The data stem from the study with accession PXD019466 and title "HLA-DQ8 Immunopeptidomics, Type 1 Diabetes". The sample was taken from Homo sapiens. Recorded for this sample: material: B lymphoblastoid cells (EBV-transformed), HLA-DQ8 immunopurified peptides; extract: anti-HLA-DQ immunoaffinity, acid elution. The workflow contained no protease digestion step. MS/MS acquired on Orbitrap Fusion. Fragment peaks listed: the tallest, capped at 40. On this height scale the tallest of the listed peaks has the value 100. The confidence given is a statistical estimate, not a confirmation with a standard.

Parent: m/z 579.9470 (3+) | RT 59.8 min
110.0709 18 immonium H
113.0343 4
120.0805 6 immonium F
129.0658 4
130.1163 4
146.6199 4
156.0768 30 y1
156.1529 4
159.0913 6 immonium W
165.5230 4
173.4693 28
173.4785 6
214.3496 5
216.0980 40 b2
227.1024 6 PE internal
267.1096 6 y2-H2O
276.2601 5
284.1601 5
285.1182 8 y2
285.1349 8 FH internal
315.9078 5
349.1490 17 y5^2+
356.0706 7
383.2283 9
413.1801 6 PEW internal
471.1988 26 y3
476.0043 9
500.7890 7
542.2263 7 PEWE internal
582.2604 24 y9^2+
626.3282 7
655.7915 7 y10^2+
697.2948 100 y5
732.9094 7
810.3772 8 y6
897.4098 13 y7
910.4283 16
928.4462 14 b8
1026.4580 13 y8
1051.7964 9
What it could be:
  TNLVFHESIPEWEH	firm, 99%
Chemical formula: C80H112N20O24; Calculated mass: 1736.8158 Da; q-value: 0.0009; Protein match: Lysosomal acid lipase/cholesteryl ester hydrolase (LIPA, P38571); Protein's organism: Homo sapiens; Neutral mass: 1736.819 Da; Order taken from the database: T1-N2, L3-V4, P10-E11